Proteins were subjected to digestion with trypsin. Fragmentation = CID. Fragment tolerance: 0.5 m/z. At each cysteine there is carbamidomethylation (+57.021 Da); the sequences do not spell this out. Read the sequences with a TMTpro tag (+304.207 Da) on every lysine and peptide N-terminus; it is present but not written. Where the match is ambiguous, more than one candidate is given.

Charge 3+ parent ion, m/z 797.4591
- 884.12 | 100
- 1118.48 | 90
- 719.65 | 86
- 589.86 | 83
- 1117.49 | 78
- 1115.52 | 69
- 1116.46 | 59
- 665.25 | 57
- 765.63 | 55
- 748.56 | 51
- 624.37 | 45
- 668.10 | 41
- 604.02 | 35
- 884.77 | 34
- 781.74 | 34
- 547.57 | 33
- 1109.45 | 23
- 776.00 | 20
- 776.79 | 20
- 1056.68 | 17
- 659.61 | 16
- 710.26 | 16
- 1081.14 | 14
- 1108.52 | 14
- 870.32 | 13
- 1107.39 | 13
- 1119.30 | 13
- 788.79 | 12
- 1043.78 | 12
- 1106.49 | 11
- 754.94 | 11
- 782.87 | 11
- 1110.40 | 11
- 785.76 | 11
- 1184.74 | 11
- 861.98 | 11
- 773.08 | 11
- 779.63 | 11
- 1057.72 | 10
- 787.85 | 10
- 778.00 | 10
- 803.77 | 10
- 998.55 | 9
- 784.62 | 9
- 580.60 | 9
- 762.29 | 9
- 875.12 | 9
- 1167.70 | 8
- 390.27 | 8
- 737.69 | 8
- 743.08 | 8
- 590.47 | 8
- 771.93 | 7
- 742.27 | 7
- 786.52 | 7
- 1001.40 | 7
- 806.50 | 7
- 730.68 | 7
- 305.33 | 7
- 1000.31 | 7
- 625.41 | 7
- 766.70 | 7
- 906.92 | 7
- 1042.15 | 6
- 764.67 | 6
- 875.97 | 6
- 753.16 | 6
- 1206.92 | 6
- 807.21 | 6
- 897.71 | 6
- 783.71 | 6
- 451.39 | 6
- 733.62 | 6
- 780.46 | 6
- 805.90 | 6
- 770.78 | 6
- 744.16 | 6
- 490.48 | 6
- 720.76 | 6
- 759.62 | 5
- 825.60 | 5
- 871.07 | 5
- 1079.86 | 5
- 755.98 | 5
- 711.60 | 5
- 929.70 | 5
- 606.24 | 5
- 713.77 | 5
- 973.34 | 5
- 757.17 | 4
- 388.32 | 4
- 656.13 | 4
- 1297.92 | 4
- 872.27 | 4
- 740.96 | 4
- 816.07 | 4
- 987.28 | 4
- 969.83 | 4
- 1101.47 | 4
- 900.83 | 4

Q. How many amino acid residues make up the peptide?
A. 12 residues.

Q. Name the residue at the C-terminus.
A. Glutamate [E].

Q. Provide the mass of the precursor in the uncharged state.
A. The neutral mass is 2389.355 Da, from (m/z − 1.00728) × 3.

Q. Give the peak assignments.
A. b4 2+ 547.57, b7 3+ 589.86, b5 2+ 604.02, y5-H2O 606.24, y5 624.37, y5 M+1 625.41, b9 3+ 665.25, b6 2+ 668.10, b10 3+ 719.65, b1 737.69, b11 3+ 748.56, b7-H2O 2+ 875.12, b7 2+ 884.12, y6 1056.68, y6 M+1 1057.72, y7 1184.74, b5 1206.92

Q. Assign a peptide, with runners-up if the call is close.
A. KNQNIQKPEYSE
Confidence in the match: very likely
Other candidates: -

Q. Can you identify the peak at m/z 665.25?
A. The identity of the m/z 665.25 peak is b9 3+: the first 9 residues (KNQNIQKPE), charge 3+.